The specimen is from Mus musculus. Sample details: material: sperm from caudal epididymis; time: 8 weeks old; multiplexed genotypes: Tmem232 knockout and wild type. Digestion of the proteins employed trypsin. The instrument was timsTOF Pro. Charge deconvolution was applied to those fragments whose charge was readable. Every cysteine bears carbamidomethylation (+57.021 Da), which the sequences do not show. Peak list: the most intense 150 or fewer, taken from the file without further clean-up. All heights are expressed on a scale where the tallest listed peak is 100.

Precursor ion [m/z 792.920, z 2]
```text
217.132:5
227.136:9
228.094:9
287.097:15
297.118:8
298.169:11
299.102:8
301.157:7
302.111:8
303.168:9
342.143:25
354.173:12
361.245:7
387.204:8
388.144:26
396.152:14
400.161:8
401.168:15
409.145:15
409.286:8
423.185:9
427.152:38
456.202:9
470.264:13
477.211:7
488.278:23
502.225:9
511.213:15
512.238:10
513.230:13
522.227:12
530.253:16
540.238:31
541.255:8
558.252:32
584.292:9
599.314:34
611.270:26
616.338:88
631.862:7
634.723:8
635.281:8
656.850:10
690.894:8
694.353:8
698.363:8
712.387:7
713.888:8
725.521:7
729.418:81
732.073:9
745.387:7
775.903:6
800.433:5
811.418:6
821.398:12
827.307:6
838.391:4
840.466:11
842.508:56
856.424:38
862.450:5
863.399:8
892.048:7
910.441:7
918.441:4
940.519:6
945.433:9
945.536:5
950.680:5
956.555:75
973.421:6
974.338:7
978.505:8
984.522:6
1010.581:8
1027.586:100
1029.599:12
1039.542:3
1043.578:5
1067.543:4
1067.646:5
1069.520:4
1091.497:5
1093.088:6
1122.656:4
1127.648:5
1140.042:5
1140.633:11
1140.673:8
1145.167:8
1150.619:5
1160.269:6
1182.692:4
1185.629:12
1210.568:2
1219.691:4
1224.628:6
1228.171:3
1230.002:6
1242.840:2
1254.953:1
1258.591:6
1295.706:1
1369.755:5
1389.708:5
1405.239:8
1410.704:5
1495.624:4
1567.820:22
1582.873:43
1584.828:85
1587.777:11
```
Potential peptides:
1) TGGGDGLANLLQELAR: 99%
Modifications: none; Theoretical neutral mass: 1583.8267 Da; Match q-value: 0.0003; Source protein: AP-5 complex subunit beta-1 (Ap5b1, Q3TAP4); Residues: 584-599; Protein's organism: Mus musculus; Neutral mass: 1583.825 Da
Peak identities:
| m/z | ion |
|---|---|
| 488.278 | y4 |
| 616.338 | y5 |
| 729.418 | y6 |
| 842.508 | y7 |
| 956.555 | y8 |
| 1027.586 | y9 |
| 1140.673 | y10 |
| 656.850 | y12^2 |
| 1369.755 | y13 |
| 713.888 | y14^2 |
| 388.144 | b5 |
| 558.252 | b7 |
| 856.424 | b10 |
| 1410.704 | b15 |
| 470.264 | y4-H2O |
| 599.314 | y5-NH3 |
| 712.387 | y6-NH3 |
| 1010.581 | y9-NH3 |
| 1122.656 | y10-H2O |
| 1295.706 | y12-NH3 |
| 427.152 | b6-H2O |
| 540.238 | b7-H2O |
| 611.270 | b8-H2O |
| 838.391 | b10-H2O |
| 530.253 | a7 |
| 1584.828 | precursor |
| 287.097 | int GGGD |